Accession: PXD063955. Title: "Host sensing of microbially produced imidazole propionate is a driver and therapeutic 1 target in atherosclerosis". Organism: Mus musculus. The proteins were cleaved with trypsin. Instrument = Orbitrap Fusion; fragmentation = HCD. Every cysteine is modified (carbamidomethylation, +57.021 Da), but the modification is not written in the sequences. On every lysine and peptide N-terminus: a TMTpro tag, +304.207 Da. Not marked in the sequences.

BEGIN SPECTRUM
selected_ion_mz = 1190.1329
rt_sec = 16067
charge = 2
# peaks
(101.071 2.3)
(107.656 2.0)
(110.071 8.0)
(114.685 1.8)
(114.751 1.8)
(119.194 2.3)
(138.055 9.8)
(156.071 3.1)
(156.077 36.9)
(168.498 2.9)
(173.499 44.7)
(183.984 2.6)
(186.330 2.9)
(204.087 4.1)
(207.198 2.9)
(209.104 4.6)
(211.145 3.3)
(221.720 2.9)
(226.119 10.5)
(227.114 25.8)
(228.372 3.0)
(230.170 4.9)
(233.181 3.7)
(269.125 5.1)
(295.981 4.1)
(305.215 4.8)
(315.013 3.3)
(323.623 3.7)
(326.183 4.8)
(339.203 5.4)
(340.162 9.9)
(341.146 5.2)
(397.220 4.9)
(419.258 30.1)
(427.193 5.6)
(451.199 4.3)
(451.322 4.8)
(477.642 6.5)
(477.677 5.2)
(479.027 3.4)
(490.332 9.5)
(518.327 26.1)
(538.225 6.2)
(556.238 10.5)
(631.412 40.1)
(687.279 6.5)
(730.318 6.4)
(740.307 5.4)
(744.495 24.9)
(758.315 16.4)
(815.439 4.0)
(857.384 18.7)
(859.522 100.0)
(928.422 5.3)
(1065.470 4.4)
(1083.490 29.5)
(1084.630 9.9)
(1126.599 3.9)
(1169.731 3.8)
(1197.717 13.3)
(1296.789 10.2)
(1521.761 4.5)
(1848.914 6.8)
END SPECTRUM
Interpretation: NVLLDPQLVPGGGASEMAVAH [high]
Precursor mass error: -3.2 ppm; Matched intensity: 66%; Bonds covered: 12 of 20; Source protein: T-complex protein 1 subunit gamma (Cct3, P80318); Protein positions: 400-420; Specificity: one end was not made by the enzyme; Order taken from the database: P6-Q7, P10-M17
Matched peaks: 101.071 [imm. Q] | 110.071 [imm. H] | 156.077 [y1] | 209.104 [y2-H2O] | 226.119 [int. PQ] | 227.114 [y2] | 269.125 [int. PGGG] | 305.215 [whole tag] | 326.183 [y3] | 339.203 [int. PQL] | 340.162 [int. PGGGA] | 341.146 [int. DPQ] | 397.220 [y4] | 419.258 [b1] | 427.193 [int. PGGGAS] | 490.332 [a2] | 518.327 [b2] | 631.412 [b3] | 744.495 [b4] | 859.522 [b5] | 1065.470 [y12-H2O] | 1083.490 [y12] | 1084.630 [b7] | 1169.731 [a8] | 1197.717 [b8] | 1296.789 [b9]